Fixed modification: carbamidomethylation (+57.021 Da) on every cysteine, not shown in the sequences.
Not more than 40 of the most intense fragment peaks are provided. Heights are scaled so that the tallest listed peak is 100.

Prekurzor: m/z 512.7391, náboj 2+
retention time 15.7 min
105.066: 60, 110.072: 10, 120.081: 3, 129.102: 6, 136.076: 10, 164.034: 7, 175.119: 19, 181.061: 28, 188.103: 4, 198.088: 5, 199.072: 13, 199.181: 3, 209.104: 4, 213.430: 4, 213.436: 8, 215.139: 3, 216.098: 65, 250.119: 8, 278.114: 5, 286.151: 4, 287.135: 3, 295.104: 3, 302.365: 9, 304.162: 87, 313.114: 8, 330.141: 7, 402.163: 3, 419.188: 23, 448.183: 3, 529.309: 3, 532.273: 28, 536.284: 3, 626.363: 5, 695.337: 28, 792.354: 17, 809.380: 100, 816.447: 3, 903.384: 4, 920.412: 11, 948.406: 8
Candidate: SQNYLDER, 99%
Modifications: none
Formula: C42H65N13O17
Calculated mass: 1023.4621 Da
Precursor error: +1.5 ppm
Intensity explained: 72%
Precursor neutral mass: 1023.464 Da
Specificity: one end was not made by the enzyme
Residues whose order the peaks leave open: S1-Q2
Fragment matches: 136.076 [immonium Y], 175.119 [y1], 188.103 [a2], 198.088 [b2-H2O], 199.072 [b2-NH3], 216.098 [b2], 250.119 [internal-NY-CO], 278.114 [internal-NY], 286.151 [y2-H2O], 287.135 [y2-NH3], 304.162 [y2], 313.114 [b3-NH3], 330.141 [b3], 402.163 [y3-NH3], 419.188 [y3], 532.273 [y4], 695.337 [y5], 792.354 [y6-NH3], 809.380 [y6], 920.412 [y7-NH3]

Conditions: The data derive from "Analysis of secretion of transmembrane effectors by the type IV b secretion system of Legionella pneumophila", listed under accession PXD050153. The sample derives from Legionella pneumophila. Protein digestion was performed with trypsin. Spectra were recorded on Q Exactive using HCD fragmentation.